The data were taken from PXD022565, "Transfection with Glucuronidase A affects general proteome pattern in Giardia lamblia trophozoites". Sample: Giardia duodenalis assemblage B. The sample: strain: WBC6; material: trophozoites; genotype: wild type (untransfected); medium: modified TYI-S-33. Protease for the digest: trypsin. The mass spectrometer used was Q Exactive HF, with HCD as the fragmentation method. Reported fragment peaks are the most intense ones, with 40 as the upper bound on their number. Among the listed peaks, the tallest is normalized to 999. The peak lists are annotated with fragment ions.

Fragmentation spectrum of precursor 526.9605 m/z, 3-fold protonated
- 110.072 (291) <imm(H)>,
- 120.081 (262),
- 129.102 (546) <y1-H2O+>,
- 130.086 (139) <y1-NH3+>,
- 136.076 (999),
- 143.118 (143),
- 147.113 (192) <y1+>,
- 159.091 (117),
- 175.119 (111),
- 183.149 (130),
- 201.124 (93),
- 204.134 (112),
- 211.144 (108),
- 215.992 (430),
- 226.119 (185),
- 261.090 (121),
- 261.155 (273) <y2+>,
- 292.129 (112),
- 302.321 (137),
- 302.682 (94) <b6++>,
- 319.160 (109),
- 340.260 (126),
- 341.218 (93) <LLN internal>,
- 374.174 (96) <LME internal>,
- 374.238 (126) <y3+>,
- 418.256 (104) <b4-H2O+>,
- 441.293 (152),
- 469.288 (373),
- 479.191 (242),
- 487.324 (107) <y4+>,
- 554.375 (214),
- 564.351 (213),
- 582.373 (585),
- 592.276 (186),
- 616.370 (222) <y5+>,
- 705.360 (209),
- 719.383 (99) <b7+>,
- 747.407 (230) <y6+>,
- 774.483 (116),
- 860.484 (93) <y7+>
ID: HGKLPADLMELLNK, probability 0.99
Formula: C70H119N19O20S; Calculated monoisotopic mass: 1577.8599 Da; Mass error: -0.2 ppm; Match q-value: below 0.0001; Order not shown by the fragments: H1-A6